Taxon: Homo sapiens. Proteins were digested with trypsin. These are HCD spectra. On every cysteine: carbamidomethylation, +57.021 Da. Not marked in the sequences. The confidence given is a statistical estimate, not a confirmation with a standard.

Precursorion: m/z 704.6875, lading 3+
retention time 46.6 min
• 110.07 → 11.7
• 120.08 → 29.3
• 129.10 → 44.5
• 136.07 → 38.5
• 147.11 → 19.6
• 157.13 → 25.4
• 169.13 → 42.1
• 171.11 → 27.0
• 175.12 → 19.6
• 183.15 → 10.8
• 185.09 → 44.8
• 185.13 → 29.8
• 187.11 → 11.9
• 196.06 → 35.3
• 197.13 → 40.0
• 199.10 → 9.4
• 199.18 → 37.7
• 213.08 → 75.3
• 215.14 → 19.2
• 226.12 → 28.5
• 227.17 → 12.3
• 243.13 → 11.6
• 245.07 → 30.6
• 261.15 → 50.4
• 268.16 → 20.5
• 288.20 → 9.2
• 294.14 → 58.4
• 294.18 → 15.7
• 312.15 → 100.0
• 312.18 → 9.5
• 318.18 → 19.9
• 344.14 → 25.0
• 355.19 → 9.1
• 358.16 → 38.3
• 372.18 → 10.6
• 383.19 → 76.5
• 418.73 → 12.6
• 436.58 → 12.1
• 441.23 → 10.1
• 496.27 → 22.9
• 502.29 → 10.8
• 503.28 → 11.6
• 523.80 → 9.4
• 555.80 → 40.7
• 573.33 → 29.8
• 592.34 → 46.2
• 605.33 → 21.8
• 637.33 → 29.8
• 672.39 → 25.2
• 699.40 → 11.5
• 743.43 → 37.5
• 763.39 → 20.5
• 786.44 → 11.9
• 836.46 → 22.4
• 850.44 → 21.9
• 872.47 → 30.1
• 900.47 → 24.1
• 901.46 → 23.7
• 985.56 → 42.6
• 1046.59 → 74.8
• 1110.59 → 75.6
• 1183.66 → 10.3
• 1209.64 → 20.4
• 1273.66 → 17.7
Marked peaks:
| m/z | ion |
|---|---|
| 312.15 | b3 |
| 383.19 | b4 |
| 1110.59 | y9 |
| 213.08 | b2 |
| 1046.59 | y9-CH4SO |
| 294.14 | b3-H2O |
| 261.15 | y2 |
| 185.09 | a2 |
| 129.10 | y1-H2O |
| 555.80 | y9^2 |
| 136.07 | Imm-Y |
| 358.16 | internal-LED |
| 637.33 | y10^2 |
| 344.14 | internal-EDV |
| 496.27 | b5 |
| 836.46 | y7-CH4SO |
| 605.33 | y10-CH4SO^2 |
| 268.16 | internal-PVA |
| 763.39 | y6 |
| 147.11 | y1 |
| 1273.66 | y10 |
| 110.07 | Imm-H |
| 503.28 | y4 |
| 699.40 | y6-CH4SO |
| 372.18 | y3-H2O |
| 523.80 | y9-CH4SO^2 |
| 355.19 | a4 |
Candidate sequences:
1) DPVALEDVYPIHM[Oxidation]ILENK - very strong
Precursor error: -9.6 ppm; Explained intensity: 54%; Bonds covered: 10 of 17; Source protein: General transcription factor 3C polypeptide 1 (GTF3C1, Q12789); Protein positions: 90-107; Species: Homo sapiens; Observed mass: 2111.041 Da; Order taken from the database: D1-P2, E6-V8, P10-H12, M13-I14, L15-E16